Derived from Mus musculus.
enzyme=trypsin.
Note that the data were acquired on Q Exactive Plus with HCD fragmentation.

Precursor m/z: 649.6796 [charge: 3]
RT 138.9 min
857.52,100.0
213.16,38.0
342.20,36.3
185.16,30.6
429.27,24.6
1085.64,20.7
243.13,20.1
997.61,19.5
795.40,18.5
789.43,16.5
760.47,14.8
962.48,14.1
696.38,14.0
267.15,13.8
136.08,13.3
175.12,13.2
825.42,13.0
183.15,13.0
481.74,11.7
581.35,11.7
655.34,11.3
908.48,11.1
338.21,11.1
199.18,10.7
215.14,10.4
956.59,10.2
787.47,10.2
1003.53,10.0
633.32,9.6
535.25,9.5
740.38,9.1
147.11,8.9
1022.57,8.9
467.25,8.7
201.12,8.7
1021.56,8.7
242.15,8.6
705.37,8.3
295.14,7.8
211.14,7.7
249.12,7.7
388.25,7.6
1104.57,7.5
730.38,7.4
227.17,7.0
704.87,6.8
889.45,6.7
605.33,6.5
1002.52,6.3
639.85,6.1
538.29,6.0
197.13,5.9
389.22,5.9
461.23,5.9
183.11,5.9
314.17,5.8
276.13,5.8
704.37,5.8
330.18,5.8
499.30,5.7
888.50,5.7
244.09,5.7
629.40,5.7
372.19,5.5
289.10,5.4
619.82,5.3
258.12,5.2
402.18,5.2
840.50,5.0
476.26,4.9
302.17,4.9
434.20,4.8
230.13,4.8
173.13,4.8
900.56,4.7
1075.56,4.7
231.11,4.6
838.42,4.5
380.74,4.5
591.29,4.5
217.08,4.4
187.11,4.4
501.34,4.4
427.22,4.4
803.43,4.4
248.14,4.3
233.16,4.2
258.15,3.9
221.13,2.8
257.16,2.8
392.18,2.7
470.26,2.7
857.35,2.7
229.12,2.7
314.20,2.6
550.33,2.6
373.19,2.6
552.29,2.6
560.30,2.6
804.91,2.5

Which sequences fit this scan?
LLQDYPITDVC(+57.02)QILQK
Confidence: near certain, 99%

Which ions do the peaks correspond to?
136.08,imm. Y
147.11,y1
199.18,a2
227.17,b2
257.16,y2-H2O
258.15,y2-NH3
338.21,b3-NH3
388.25,y3
470.26,b4
501.34,y4
605.33,a5
629.40,y5
633.32,b5
730.38,b6
789.43,y6
888.50,y7
908.48,y15-H2O 2+
1003.53,y8
1104.57,y9
Probably co-isolated: VLEVPPIVYLR, charge 2, m/z 649.40; its peaks: y1 175.12, b2 213.16, b3 342.20, y4 550.33, y6 760.47, y7 857.52, y8 956.59, y9 1085.64